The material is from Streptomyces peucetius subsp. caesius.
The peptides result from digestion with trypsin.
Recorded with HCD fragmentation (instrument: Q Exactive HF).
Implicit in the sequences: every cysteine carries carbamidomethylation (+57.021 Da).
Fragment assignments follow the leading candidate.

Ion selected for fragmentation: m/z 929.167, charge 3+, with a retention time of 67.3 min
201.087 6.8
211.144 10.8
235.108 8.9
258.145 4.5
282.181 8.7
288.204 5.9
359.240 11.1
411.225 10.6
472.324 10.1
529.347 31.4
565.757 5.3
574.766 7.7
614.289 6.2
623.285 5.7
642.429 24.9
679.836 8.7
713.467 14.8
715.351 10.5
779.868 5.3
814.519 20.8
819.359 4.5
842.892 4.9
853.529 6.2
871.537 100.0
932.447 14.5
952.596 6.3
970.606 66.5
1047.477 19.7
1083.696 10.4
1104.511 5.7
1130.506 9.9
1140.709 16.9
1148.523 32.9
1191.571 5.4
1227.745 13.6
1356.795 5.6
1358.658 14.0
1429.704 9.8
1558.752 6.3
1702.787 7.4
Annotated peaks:
m/z 288.20: y2
m/z 359.24: y3
m/z 472.32: y4
m/z 529.35: y5
m/z 642.43: y6
m/z 713.47: y7
m/z 814.52: y8
m/z 871.54: y9
m/z 970.61: y10
m/z 1083.70: y11
m/z 1140.71: y12
m/z 1227.75: y13
m/z 1356.80: y14
m/z 819.36: b7
m/z 932.45: b8
m/z 1047.48: b9
m/z 1148.52: b10
m/z 574.77: b10++
m/z 623.29: b11++
m/z 1358.66: b12
m/z 679.84: b12++
m/z 1429.70: b13
m/z 715.35: b13++
m/z 1558.75: b14
m/z 779.87: b14++
m/z 1702.79: b16
m/z 853.53: y9-H2O
m/z 952.60: y10-H2O
m/z 1130.51: b10-H2O
m/z 565.76: b10-H2O++
m/z 614.29: b11-H2O++
m/z 842.89: b16-H2O++
m/z 235.11: a2
m/z 201.09: AE internal
m/z 211.14: PL internal
m/z 258.15: SGI internal
m/z 282.18: PLA internal
m/z 411.23: PLAE internal
Sequences that fit:
#1 DFGEDRVIDTPLAESGIVGTAIGLALR (almost certain, 99%)
Formula: C122H201N33O41
Calculated monoisotopic mass: 2784.4658 Da
Bonds covered: 19 of 26
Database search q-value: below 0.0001
From protein: 3-methyl-2-oxobutanoate dehydrogenase (2-methylpropanoyl-transferring) (OGH68_18970, A0ABY6I8M9)
Precursor neutral mass: 2784.479 Da
Residues whose order the peaks leave open: D1-V7, L26-R27